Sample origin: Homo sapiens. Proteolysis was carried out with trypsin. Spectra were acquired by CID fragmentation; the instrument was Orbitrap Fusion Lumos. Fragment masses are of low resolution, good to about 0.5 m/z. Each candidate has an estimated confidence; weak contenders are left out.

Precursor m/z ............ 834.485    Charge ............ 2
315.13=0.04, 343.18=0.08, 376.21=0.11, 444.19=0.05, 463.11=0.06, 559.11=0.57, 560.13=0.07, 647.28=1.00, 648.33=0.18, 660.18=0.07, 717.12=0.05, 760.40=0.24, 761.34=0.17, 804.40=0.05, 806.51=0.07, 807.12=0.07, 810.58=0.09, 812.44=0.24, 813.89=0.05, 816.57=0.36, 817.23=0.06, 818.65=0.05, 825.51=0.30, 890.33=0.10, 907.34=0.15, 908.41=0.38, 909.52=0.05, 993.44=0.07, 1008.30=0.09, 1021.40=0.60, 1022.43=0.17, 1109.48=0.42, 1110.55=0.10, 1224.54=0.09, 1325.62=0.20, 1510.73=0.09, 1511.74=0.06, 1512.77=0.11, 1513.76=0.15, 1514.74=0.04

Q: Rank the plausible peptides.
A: (+229.16)-LTDTTFLPSSK(+229.16)
Certainty: 99%

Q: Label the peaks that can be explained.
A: a1 (315.13), b1 (343.18), y1 (376.21), b2 (444.19), y2 (463.11), b3 (559.11), b3 M+1 (560.13), y4 (647.28), y4 M+1 (648.33), b4 (660.18), y5 (760.40), b5 (761.34), p-H2O^2 (825.51), b6-H2O or y6-NH3 (890.33), y6 (907.34), b6 (908.41), b6 M+1 (909.52), a7 (993.44), y7 (1008.30), b7 (1021.40), b7 M+1 (1022.43), y8 (1109.48), y8 M+1 (1110.55), y9 (1224.54), y10 (1325.62)

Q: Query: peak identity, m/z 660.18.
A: The peak at m/z 660.18 is b4: the first 4 residues (LTDT), charge 1+.

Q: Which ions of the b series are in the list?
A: b1, b2, b3, b4, b5, b6 and b7.